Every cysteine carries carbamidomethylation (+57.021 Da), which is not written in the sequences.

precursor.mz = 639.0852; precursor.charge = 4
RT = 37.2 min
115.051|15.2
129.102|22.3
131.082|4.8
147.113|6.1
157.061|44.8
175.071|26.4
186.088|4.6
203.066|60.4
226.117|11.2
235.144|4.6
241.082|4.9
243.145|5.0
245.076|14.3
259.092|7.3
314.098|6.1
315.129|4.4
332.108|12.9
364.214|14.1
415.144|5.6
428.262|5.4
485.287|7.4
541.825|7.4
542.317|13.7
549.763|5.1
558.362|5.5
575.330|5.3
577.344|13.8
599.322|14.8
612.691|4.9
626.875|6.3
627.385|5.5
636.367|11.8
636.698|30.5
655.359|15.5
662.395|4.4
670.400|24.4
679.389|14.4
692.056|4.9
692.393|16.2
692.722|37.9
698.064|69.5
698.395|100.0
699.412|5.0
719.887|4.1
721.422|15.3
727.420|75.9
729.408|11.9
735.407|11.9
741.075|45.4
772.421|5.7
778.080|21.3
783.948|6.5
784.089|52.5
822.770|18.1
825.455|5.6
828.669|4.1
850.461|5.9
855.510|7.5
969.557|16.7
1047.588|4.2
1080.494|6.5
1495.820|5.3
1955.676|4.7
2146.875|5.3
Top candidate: SDEEGQALRGDAAVALNKGPARQAK at M+1
Match confidence: 90%
PTMs: none
Bond coverage: 14 of 24
Annotation:
y1 +K: 147.11
y6: 670.40
y7 +G: 727.42
y7++: 364.21
y7+++: 243.15
y8 +K: 855.51
y8++: 428.26
y9 +N: 969.56
y9++: 485.29
y10++ +L: 541.83
y11++ +A: 577.34
y12++ +V: 626.88
y13++ +A: 662.40
y18+++: 612.69
y19+++ +A: 636.37
y21+++ +GQ: 698.06
y22+++ +E: 741.08
y23+++ +E: 784.09
b2 +SD: 203.07
b3 +E: 332.11
y1-H2O: 129.10
b3-H2O: 314.10
a2: 175.07
int GQ: 186.09
int GPA: 226.12
int EE-H2O: 241.08
int DE: 245.08
int EE: 259.09
int EGQ: 315.13
y19+++ M+1: 636.70
y21+++ M+1: 698.40

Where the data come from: The sample comes from Homo sapiens. The protease used was trypsin. Dissociation method: HCD.